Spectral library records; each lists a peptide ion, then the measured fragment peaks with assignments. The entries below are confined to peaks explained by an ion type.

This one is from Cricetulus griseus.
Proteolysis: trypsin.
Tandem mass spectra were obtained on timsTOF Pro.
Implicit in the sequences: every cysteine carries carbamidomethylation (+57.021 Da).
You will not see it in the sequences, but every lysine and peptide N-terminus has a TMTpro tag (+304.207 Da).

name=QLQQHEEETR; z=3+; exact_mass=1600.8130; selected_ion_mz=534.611
m/z = 110.072 int = 100 assignment = immonium H
m/z = 276.164 int = 4 assignment = y2
m/z = 332.145 int = 2 assignment = y5²⁺
m/z = 405.277 int = 8 assignment = a1
m/z = 433.272 int = 33 assignment = b1
m/z = 516.241 int = 3 assignment = y4-H2O
m/z = 518.364 int = 4 assignment = a2
m/z = 525.195 int = 2 assignment = HEEE internal
m/z = 546.354 int = 13 assignment = b2
m/z = 645.279 int = 3 assignment = y5-H2O
m/z = 657.387 int = 2 assignment = b3-NH3
m/z = 663.295 int = 25 assignment = y5
m/z = 674.415 int = 4 assignment = b3
m/z = 783.325 int = 2 assignment = y6-NH3
m/z = 800.355 int = 12 assignment = y6
m/z = 802.467 int = 3 assignment = b4
m/z = 911.396 int = 5 assignment = y7-NH3
m/z = 928.411 int = 4 assignment = y7
//
Match confidence: 0.99